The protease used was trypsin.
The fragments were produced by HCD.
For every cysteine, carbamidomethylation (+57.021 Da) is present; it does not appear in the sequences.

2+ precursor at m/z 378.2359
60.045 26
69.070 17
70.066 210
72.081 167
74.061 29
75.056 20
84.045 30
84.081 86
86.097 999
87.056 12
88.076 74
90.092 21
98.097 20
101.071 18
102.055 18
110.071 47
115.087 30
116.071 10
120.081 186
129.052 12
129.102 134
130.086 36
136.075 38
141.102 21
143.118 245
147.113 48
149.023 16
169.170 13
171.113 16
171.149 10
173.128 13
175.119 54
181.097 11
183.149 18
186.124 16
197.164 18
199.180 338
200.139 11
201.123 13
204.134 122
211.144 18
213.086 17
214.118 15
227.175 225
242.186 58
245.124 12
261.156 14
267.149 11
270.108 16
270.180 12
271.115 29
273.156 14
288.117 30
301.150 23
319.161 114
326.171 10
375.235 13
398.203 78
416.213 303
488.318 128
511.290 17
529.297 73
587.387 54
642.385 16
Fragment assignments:
147.113 y1 +K
204.134 y2 +G
319.161 y3 +D
416.213 y4 +P
529.297 y5 +I
642.385 y6 +L
227.175 b2 +LL
129.102 y1-H2O
130.086 y1-NH3
186.124 y2-H2O
301.150 y3-H2O
398.203 y4-H2O
511.290 y5-H2O
199.180 a2
183.149 IP-CO internal
211.144 IP internal
213.086 PD internal
270.108 PDG internal
326.171 IPD internal
70.066 P immonium
84.081 K-NH3 immonium
86.097 L/I immonium
Best match: LLIPDGK
Reliability: very strong, 99%
Runners-up: none
Modified residues: none
Elemental formula: C35H62N8O10
Monoisotopic mass: 754.4589 Da
Precursor mass error: -2.2 ppm
Measured neutral mass: 754.457 Da
Order not shown by the fragments: none